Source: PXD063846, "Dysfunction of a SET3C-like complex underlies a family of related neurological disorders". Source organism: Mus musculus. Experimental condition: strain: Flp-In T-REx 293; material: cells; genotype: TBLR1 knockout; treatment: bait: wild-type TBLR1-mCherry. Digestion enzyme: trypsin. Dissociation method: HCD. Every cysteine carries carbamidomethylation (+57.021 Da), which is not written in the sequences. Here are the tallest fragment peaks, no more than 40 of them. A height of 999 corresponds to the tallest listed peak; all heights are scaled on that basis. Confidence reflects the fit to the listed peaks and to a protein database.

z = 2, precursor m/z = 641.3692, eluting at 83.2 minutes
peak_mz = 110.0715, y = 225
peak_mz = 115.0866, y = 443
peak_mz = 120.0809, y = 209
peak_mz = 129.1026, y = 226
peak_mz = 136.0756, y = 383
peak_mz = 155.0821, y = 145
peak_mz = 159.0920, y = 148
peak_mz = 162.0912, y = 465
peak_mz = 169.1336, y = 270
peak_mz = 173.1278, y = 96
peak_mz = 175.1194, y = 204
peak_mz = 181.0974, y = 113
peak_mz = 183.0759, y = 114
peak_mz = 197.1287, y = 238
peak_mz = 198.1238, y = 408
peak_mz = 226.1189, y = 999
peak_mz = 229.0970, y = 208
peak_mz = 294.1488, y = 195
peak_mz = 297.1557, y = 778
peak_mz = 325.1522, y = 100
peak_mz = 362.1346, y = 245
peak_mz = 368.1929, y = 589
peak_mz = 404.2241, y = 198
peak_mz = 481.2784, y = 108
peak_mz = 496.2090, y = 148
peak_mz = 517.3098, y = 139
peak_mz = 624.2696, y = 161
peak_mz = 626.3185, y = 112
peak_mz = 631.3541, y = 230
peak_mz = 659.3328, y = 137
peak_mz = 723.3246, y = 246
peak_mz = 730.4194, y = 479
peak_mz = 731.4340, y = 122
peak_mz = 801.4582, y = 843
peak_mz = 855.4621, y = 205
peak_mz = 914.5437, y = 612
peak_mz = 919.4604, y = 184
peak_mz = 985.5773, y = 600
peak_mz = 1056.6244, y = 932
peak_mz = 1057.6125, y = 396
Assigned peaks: y1 = 175.1194, y4 = 404.2241, y5 = 517.3098, y6 = 631.3541, y7 = 730.4194, y8 = 801.4582, y9 = 914.5437, y10 = 985.5773, y11 = 1056.6244, b2 = 226.1189, b3 = 297.1557, b4 = 368.1929, b5 = 481.2784, a2 = 198.1238
Peptide candidates:
1) [Delta:H(2)C(2)]-AQAALAVNISAAR, 90%
Modified residues: an acetaldehyde adduct on the N-terminus | Calculated mass: 1280.7201 Da | Intensity explained: 56% | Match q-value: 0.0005 | Source protein: T-complex protein 1 subunit zeta (Cct6a, P80317) | Species: Mus musculus | Observed mass: 1280.724 Da